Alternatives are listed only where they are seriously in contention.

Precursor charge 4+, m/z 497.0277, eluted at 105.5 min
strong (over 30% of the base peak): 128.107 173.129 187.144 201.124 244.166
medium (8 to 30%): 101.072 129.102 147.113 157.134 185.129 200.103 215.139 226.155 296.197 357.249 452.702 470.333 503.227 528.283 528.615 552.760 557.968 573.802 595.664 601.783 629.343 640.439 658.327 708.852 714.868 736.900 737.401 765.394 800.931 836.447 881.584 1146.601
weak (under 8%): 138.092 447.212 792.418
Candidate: KFGADDKNEVKNKPAVPK
Confidence: weak
Assignments:
y1-18 129.102
y1 147.113
y2-18 226.155
y2 244.166
b9^2 503.227
b10^2 552.760

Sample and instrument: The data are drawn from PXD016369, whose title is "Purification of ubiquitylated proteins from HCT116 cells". The sample derives from Homo sapiens. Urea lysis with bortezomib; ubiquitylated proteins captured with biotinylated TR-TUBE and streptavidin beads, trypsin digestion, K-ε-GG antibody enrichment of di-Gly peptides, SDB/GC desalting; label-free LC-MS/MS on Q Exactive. The sample: strain: HCT116; material: cells; health: colon carcinoma; treatment: untreated; dose: 0 M; time: 0 min; extract: di-Gly peptide enrichment of TUBE-captured ubiquitylated proteins. The peptides result from digestion with trypsin. Instrument | Q Exactive.